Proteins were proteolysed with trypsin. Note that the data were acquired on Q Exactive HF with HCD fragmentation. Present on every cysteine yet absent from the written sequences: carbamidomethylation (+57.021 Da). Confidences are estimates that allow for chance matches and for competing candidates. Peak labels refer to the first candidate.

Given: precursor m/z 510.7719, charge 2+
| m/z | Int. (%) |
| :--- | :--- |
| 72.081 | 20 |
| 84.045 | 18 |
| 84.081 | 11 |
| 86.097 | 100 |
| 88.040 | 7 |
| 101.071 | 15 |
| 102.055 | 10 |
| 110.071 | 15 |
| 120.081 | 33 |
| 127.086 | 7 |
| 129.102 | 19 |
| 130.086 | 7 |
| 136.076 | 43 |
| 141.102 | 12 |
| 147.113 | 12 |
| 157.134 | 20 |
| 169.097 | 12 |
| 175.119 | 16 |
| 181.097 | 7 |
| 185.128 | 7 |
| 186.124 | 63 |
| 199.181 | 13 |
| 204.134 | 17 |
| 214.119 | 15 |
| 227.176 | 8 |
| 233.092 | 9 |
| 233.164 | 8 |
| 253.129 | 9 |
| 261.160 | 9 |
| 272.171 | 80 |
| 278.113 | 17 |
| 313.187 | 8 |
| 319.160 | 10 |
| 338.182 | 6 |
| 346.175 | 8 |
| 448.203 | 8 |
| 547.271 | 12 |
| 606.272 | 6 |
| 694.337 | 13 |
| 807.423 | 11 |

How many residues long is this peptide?
It contains 9 residues.

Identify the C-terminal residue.
Lysine, written K.

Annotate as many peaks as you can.
86.097: immonium L/I, 186.124: a2, 120.081: immonium F, 72.081: immonium V, 129.102: y1-H2O, 84.045: immonium E-H2O, 204.134: y2, 214.119: b2, 694.337: y6, 147.113: y1, 547.271: y5, 84.081: immonium K-NH3, 807.423: y7, 102.055: immonium E, 319.160: y3, 261.160: int(LF), 448.203: y4, 233.164: int(LF-CO), 130.086: y1-NH3, 88.040: immonium D

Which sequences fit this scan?
  NVLFVEDGK (99%)

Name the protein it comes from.
AP-2 complex subunit beta (AP2B1, P63010), residues 823 to 831.

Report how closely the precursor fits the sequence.
Error +0.5 ppm vs. calculated m/z 510.7717.

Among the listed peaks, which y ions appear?
y1, y2, y3, y4, y5, y6 and y7.